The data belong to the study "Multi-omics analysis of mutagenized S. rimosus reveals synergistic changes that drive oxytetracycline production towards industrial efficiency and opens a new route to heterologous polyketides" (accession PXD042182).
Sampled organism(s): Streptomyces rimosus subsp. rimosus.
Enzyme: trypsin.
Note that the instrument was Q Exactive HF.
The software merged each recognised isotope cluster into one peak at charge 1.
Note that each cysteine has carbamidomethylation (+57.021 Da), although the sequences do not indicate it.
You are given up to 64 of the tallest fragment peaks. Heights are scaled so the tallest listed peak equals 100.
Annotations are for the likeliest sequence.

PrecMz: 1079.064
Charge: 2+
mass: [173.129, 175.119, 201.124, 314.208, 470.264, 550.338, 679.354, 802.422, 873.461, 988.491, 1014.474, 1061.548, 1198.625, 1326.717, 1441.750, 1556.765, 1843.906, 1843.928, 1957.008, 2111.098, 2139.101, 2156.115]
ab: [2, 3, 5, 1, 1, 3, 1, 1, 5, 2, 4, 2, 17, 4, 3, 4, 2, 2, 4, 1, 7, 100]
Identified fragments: y(1) +R (175.119); y(4) +VYL (550.338); y(6) +HD (802.422); y(7) +A (873.461); y(8) +D (988.491); y(10) +PL (1198.625); y(11) +K (1326.717); y(12) +D (1441.750); y(13) +D (1556.765); y(16) +SSL (1843.928); y(17) +I (1957.008); b(2) +TV (201.124); b(3) +I (314.208); b(5)-H2O (470.264); a(2) (173.129)
Sequences that fit:
1. TVISSLDDKPLDAHDVYLR, 99%
Chemical formula: C95H153N25O32; Bonds covered: 11 of 18; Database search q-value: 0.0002; Source protein: 2,3,4,5-tetrahydropyridine-2,6-dicarboxylate N-succinyltransferase (dapD, A0ABY3Z979); Residues: 92-110; Observed mass: 2156.113 Da; Order not shown by the fragments: T1-V2, S4-L6, P10-L11, H14-D15, V16-L18